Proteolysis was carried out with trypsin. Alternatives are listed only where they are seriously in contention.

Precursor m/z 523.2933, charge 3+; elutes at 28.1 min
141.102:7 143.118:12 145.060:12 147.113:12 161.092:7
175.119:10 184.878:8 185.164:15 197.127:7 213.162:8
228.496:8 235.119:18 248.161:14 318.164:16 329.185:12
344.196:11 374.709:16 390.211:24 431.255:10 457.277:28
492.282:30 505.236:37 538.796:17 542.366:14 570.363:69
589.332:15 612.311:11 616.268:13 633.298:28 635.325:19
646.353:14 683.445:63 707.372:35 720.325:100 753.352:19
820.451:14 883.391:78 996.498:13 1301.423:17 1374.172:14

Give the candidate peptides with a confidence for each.
SGQKPHLLSQPFTK
Confidence: very strong

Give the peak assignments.
ion	m/z
b2	145.060
y1	147.113
y2	248.161
b6^2+	318.164
b7^2+	374.709
b8^2+	431.255
y4	492.282
b10^2+	538.796
b6	635.325
y6	707.372
y7	820.451